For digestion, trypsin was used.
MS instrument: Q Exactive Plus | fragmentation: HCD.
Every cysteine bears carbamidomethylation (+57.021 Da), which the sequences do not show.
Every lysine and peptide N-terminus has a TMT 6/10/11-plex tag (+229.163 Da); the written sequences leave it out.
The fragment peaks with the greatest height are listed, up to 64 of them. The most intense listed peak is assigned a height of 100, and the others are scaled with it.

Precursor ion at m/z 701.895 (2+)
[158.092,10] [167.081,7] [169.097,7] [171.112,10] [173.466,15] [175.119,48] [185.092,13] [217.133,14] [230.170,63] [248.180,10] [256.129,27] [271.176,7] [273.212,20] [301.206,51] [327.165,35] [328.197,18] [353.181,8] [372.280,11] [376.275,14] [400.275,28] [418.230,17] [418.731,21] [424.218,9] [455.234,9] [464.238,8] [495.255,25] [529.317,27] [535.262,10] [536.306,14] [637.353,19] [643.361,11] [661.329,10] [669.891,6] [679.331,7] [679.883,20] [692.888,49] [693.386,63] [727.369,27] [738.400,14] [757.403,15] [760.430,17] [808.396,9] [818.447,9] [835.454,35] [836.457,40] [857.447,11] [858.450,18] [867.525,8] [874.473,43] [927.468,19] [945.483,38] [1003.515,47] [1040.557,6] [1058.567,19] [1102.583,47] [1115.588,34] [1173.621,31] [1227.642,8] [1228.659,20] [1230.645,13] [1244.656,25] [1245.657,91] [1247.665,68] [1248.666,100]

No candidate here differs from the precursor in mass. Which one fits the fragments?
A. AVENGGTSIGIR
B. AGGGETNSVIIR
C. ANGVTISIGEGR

Choose A, AVENGGTSIGIR. Counting the matched b and y ions gives 14 for A, 5 for B and 4 for C.

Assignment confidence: confident, 99%
Ions assigned:
y1	175.119
y8	760.430
y9	874.473
y10	1003.515
y11	1102.583
b1	301.206
b2	400.275
b3	529.317
b4	643.361
b6	757.403
b7	858.450
b8	945.483
b9	1058.567
b10	1115.588
y1-NH3	158.092
y2-NH3	271.176
y3-NH3	328.197
y9-NH3	857.447
b8-H2O	927.468
b9-H2O	1040.557
a1	273.212
a2	372.280
parent-H2O^2+	692.888
parent-NH3^2+	693.386
internal IG	171.112
cleaved tag	230.170